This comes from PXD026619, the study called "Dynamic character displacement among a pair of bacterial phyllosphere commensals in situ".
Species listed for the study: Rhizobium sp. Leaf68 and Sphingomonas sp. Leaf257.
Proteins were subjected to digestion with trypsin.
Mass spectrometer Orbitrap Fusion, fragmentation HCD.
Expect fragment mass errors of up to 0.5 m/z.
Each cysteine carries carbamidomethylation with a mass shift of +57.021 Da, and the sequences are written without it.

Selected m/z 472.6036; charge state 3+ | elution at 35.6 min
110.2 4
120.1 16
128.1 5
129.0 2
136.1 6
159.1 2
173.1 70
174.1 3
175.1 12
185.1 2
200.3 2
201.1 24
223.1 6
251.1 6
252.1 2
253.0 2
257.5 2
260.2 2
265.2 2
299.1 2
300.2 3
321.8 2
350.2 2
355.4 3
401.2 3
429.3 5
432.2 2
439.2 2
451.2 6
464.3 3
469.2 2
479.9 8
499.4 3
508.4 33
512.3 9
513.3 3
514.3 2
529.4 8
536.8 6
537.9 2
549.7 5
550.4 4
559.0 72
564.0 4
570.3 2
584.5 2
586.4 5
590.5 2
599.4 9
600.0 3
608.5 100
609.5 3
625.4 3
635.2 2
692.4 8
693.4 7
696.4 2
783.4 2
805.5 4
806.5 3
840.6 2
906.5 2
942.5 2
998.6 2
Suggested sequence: SIVTGTGSALPTRR (99%)
Modifications: none
Elemental formula: C59H106N20O20
Calculated mass: 1414.7892 Da
Precursor error: -0.2 ppm
Intensity explained: 69%
Bond coverage: 8 of 13
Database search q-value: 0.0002
From protein: Beta-ketoacyl-[acyl-carrier-protein] synthase III (fabH, A0ABU5LRG8)
Location: 4-17
Ion assignments:
mz,ion
175.1,y1
529.4,y4
321.8,y5(2+)
429.3,y8(2+)
479.9,y9(2+)
508.4,y10(2+)
559.0,y11(2+)
608.5,y12(2+)
201.1,b2
300.2,b3
401.2,b4
512.3,y4-NH3
625.4,y5-NH3
599.4,y12-H2O(2+)
173.1,a2
513.3,y4-NH3 isotope